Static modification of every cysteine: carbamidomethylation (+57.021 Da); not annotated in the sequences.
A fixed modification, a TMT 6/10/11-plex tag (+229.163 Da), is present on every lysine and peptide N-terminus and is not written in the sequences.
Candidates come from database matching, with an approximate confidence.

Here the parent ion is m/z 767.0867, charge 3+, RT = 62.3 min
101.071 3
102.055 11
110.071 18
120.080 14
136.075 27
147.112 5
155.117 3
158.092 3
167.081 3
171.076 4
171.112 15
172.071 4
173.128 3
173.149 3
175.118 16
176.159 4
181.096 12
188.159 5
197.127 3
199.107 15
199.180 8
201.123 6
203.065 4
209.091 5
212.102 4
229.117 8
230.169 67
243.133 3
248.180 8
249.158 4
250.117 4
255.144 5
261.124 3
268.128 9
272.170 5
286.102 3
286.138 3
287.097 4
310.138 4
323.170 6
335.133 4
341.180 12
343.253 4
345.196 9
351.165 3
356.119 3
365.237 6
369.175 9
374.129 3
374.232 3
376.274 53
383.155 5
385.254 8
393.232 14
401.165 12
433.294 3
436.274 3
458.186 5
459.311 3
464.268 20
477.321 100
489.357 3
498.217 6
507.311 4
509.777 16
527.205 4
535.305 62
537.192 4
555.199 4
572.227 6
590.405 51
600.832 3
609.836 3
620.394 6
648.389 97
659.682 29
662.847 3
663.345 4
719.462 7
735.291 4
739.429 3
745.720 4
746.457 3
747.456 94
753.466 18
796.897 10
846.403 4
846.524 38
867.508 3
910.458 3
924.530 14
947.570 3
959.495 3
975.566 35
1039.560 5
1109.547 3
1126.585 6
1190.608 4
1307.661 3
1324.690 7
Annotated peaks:
376.274: y1
477.321: y2
590.405: y3
753.466: y4
867.508: y5
924.530: y6
1039.560: y7
1126.585: y8
1324.690: y10
662.847: y10++
393.232: b1
464.268: b2
535.305: b3
648.389: b4
747.456: b5
846.524: b6
975.566: b7
459.311: y2-H2O
1307.661: y10-NH3
365.237: a1
436.274: a2
507.311: a3
620.394: a4
719.462: a5
947.570: a7
171.112: int PT-CO
172.071: int GN
181.096: int PT-H2O
199.107: int PT
201.123: int VE-CO
203.065: int SD
229.117: int VE
268.128: int PTS-H2O
286.138: int PTS
287.097: int DGN
335.133: int GNY
374.129: int SDGN
401.165: int PTSD
458.186: int PTSDG
572.227: int PTSDGN
102.055: E immonium
136.075: Y immonium
230.169: whole tag
663.345: y10++ iso1
Matches:
  YAALVVEPTSDGNYITK | 99%
Molecular formula: C99[13C]8H169N21[15N]2O32 | Precursor mass error: -5.7 ppm | Bonds covered: 15 of 16 | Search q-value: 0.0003 | From protein: DNA polymerase alpha catalytic subunit (Pola1, P33609) | Organism: Mus musculus | Neutral mass: 2298.238 Da | Order not fixed by the main ion series: P8-T9

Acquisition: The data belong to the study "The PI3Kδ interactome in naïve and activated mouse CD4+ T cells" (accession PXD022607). The sample derives from Mus musculus. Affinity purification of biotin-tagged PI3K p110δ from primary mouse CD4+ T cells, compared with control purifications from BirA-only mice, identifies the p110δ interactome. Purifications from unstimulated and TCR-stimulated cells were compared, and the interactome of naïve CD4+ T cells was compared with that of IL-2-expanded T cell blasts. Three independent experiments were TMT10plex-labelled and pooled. The sample: material: CD4+ T cell blasts; extract: streptavidin affinity purification; mixed: p110δ-AviTag vs control pull-down, unstimulated vs TCR-stimulated. enzyme=trypsin. Instrument: Q Exactive Plus; fragmentation: HCD.